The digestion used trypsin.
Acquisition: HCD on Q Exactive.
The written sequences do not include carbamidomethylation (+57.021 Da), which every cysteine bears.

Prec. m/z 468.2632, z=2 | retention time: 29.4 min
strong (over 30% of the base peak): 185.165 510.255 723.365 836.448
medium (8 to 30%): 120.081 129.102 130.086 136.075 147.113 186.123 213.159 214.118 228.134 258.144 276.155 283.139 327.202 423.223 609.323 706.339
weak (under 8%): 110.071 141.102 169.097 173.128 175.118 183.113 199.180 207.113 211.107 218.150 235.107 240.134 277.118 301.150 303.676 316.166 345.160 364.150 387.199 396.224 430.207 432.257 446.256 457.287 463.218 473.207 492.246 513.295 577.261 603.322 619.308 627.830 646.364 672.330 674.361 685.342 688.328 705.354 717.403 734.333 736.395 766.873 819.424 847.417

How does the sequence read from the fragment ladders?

Taking the precursor at m/z 468.2632 with its charge of 2+, we get a neutral mass of 934.512 Da.

Take water plus a proton (19.018) as the start and read the y series from the C-terminus:
y1 147.113: +128.095 = K
y2 276.155: +129.042 = E
y3 423.223: +147.068 = F
y4 510.255: +87.032 = S
y5 609.323: +99.068 = V
y6 723.365: +114.042 = N
y7 836.448: +113.083 = L/I
Last y ion to MH+: 99.07 = V

b series, read from the N-terminus, starting from a proton (1.007):
b2 213.159: +212.152 = a gap, perhaps L/I + V
b3 327.202: +114.043 = N

Spectrum assigned to VLNVSFEK (calc. 934.512 Da). The ladders do not distinguish L from I.

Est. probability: 99%
Marked peaks:
- F immonium, 120.081
- y1-18, 129.102
- y1-17, 130.086
- y1, 147.113
- a2, 185.165
- NV-28 internal, 186.123
- SF-28 internal, 207.113
- b2, 213.159
- NV internal, 214.118
- LN internal, 228.134
- SF internal, 235.107
- y2-18, 258.144
- y2, 276.155
- FE internal, 277.118
- NVS-18 internal, 283.139
- NVS internal, 301.150
- b3, 327.202
- SFE internal, 364.150
- y3, 423.223
- VSFE internal, 463.218
- y4-18, 492.246
- y4, 510.255
- y5, 609.323
- y6-18, 705.354
- y6-17, 706.339
- y6, 723.365
- y7-17, 819.424
- y7, 836.448